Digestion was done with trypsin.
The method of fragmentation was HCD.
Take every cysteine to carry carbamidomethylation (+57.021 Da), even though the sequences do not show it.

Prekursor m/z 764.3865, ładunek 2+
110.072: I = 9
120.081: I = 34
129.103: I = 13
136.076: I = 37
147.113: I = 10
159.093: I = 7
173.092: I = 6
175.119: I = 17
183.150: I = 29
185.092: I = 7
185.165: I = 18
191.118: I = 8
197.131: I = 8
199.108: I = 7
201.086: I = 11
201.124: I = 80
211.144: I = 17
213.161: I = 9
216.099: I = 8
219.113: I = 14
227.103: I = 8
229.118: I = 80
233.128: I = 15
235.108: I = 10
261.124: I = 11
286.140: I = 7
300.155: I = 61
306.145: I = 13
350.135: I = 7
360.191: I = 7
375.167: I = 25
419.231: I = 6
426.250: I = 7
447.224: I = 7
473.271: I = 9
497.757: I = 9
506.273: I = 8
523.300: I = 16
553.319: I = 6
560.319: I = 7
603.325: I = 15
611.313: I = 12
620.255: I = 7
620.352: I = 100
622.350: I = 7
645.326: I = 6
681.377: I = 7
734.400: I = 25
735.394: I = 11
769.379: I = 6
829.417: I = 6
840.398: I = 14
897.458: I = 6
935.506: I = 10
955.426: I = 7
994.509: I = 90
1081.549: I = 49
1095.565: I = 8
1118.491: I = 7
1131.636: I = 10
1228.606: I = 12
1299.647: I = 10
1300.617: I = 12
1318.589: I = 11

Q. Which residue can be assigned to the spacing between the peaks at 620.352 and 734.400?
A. Spacing 114.048 -> asparagine (N), residue mass 114.043.

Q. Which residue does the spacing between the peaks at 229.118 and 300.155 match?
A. A residue mass of 71.037, that of alanine (A), matches the observed gap of 71.037.

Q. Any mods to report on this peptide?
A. No, none to report.

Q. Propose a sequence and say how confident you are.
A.
  DIAFSPYNPPPGPR, confident, 99%

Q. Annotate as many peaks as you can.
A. imm(F) (120.081) | imm(Y) (136.076) | y1 (175.119) | internal-SP (185.092) | internal-AF-CO (191.118) | a2 (201.124) | internal-AF (219.113) | b2 (229.118) | internal-PY-CO (233.128) | internal-FS (235.108) | internal-PY (261.124) | b3 (300.155) | internal-AFS (306.145) | internal-PYN (375.167) | a4 (419.231) | y4 (426.250) | b4 (447.224) | y9²⁺ (497.757) | y5-NH3 (506.273) | y5 (523.300) | y6-NH3 (603.325) | y6 (620.352) | y7 (734.400) | y8 (897.458) | y9 (994.509) | y10 (1081.549) | y11 (1228.606) | y12 (1299.647)